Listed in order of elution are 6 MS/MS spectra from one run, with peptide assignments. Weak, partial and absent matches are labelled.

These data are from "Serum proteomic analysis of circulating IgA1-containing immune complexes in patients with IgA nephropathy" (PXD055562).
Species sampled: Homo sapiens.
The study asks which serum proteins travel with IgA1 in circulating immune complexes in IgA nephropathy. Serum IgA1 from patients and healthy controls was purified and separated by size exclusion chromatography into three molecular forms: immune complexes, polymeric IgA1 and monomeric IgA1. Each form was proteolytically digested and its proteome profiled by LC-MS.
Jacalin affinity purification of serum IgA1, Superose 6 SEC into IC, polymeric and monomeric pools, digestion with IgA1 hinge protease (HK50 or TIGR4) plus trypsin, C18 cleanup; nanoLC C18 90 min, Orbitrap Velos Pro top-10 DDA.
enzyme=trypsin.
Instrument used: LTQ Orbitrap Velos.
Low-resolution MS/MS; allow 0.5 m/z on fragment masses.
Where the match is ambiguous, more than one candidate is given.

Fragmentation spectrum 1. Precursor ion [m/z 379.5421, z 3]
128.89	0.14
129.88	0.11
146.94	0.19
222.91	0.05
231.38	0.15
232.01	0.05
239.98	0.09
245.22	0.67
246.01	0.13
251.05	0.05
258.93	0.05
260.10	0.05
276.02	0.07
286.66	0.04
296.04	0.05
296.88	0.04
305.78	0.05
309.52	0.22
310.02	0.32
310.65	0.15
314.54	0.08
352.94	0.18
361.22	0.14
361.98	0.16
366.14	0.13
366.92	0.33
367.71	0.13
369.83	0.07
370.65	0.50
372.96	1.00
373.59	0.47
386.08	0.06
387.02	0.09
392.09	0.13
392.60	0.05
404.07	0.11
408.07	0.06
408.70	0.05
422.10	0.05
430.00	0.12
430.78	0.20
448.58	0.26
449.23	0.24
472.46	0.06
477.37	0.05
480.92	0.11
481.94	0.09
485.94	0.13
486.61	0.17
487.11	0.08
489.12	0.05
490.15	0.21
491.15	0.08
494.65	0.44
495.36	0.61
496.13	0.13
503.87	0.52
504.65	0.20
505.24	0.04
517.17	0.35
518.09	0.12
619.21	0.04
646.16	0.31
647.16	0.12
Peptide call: QFLTQLMQK, fairly confident
Precursor error: -1.3 ppm
Order not fixed by the main ion series: Q1-F2, L3-T4, L6-Q8
Interpreted peaks: 146.94 (y1) | 260.10 (y4^2) | 276.02 (b2) | 310.02 (b5^2) | 361.22 (a3) | 373.59 (p-H2O^3) | 490.15 (b4) | 491.15 (b4 isotope)

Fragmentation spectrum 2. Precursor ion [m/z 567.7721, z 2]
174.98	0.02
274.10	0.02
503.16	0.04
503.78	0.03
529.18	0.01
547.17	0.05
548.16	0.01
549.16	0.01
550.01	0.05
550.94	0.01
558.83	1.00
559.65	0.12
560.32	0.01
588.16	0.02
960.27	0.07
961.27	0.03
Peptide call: ETLEDTRDR, fairly confident
Precursor error: -1.4 ppm
Order not fixed by the main ion series: T2-D5, T6-D8
Interpreted peaks: 174.98 (y1) | 503.16 (y8^2) | 529.18 (y4-H2O) | 547.17 (y4) | 548.16 (y4 isotope) | 558.83 (p-H2O^2) | 588.16 (b5) | 960.27 (b8) | 961.27 (b8 isotope)

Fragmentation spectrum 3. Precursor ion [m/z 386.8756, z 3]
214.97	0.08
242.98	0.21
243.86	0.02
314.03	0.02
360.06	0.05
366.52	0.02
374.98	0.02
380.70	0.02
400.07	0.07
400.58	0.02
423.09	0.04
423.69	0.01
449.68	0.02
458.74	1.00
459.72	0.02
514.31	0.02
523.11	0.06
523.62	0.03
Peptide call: SREAFHAGKR, tentative
Interpreted peaks: 360.06 (y3) | 400.07 (b7^2) | 458.74 (y8^2)

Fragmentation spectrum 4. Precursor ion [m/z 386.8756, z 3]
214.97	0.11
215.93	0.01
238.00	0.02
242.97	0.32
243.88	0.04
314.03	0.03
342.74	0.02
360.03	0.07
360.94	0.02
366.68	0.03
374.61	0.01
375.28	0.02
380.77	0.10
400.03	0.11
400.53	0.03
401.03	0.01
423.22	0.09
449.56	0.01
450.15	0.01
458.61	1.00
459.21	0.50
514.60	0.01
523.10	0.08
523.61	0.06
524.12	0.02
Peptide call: ELASENINLR, fairly confident
Precursor error: +0.8 ppm
Order not fixed by the main ion series: E1-L2, S4-R10
Interpreted peaks: 214.97 (a2) | 242.97 (b2) | 314.03 (b3) | 380.77 (p-H2O^3) | 423.22 (y7^2) | 458.61 (y8^2)

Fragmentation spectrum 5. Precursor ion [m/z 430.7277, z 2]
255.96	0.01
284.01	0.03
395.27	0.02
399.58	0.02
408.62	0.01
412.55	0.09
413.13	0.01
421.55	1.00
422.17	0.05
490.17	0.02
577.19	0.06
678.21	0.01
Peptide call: SSTLTSHK, fairly confident
Precursor error: +1.0 ppm
Order not fixed by the main ion series: S1-T5, H7-K8
Interpreted peaks: 284.01 (y2) | 421.55 (p-H2O^2) | 490.17 (b5) | 577.19 (b6)

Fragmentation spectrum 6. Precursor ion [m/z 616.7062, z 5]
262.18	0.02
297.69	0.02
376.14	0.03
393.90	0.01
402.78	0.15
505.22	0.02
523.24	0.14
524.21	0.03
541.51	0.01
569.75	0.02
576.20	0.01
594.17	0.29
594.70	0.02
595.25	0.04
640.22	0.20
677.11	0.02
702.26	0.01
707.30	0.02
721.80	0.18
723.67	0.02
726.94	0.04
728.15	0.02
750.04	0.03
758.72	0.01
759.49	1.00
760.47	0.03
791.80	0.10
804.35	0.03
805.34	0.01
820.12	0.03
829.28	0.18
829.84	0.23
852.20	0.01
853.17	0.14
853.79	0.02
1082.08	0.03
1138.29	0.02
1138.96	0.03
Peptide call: VAAEDWKKGDTFSCMVGHEALPLAFTQK, fairly confident
Precursor error: +0.1 ppm
Order not fixed by the main ion series: V1-A20, T26-K28
Interpreted peaks: 297.69 (y5^2) | 376.14 (y3) | 402.78 (y7^2) | 523.24 (y4) | 524.21 (y4 isotope) | 594.17 (y5) | 707.30 (y6) | 721.80 (b20^3) | 759.49 (b21^3) | 791.80 (b22^3) | 804.35 (y7) | 805.34 (y7 isotope) | 829.28 (b23^3) | 853.17 (b24^3) | 1082.08 (b20^2) | 1138.96 (b21^2)